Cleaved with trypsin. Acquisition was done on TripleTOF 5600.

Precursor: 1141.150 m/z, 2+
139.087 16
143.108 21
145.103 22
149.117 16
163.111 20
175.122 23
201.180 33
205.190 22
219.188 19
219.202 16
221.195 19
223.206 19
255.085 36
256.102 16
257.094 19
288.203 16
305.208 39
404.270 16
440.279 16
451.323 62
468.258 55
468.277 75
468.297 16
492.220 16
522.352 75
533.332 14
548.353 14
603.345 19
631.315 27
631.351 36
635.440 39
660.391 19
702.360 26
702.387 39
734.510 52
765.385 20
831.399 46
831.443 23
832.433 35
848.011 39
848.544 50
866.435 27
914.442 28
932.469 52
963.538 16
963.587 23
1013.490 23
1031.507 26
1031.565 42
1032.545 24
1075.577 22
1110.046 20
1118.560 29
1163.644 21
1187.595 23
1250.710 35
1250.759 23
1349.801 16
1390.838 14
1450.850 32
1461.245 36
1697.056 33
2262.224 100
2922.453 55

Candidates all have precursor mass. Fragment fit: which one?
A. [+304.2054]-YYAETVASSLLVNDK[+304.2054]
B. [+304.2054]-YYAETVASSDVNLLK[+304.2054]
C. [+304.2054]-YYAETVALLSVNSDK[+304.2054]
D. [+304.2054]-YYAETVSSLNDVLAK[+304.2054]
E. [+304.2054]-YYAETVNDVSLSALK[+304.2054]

The answer is [+304.2054]-YYAETVSSLNDVLAK[+304.2054], option D.

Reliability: very high, 99%
Fragment ions: 451.323 [y(1)]; 522.352 [y(2)]; 635.440 [y(3)]; 734.510 [y(4)]; 963.587 [y(6)]; 1250.710 [y(9)]; 1349.801 [y(10)]; 1450.850 [y(11)]; 468.277 [b(1)]; 631.351 [b(2)]; 702.387 [b(3)]; 932.469 [b(5)]; 1118.560 [b(7)]; 914.442 [b(5)-H2O]; 1187.595 [b(8)-H2O]; 440.279 [a(1)]; 603.345 [a(2)]